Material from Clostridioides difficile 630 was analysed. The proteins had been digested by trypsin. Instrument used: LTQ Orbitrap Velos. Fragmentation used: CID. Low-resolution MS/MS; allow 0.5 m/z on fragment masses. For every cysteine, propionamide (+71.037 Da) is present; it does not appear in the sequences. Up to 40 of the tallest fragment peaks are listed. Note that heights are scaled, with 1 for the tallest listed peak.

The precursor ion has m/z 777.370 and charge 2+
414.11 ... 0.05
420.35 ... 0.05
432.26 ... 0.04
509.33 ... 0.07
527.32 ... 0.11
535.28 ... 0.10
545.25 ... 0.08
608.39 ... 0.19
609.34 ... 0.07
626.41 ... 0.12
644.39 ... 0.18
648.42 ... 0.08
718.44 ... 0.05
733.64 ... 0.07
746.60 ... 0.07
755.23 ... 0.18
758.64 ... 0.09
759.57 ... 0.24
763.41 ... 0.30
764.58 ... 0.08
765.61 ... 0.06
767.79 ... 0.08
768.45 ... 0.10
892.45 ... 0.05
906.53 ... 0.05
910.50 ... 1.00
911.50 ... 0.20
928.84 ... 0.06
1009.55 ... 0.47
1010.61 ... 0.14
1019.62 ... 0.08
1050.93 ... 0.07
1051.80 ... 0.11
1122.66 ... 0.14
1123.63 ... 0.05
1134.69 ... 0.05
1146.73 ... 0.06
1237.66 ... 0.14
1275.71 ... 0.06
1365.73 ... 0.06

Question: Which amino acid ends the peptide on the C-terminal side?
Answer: Residue: lysine (K).

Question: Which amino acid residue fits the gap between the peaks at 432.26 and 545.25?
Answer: The step is 112.99; leucine or isoleucine (L/I) has residue mass 113.08 and matches it.

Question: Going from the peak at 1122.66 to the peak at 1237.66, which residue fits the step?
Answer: The gap is 115.00, which matches aspartate (D), residue mass 115.03.

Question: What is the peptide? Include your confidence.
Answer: STGADLVFDIDGTDK (confidence 99%)

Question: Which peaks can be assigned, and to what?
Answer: b5-H2O = 414.11; y4 = 420.35; b5 = 432.26; b6-H2O = 527.32; y5 = 535.28; b6 = 545.25; b7-H2O = 626.41; b7 = 644.39; y6 = 648.42; y7 = 763.41; y7 isotope = 764.58; p-H2O 2+ = 768.45; y8-H2O = 892.45; b9 = 906.53; y8 = 910.50; y8 isotope = 911.50; y9 = 1009.55; y9 isotope = 1010.61; b10 = 1019.62; y10 = 1122.66; y10 isotope = 1123.63; b11 = 1134.69; y11 = 1237.66; y13 = 1365.73

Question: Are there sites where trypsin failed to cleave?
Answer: None were missed.

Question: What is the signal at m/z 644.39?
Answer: The ion at m/z 644.39 is b7, corresponding to the first 7 residues (STGADLV), charge 1+.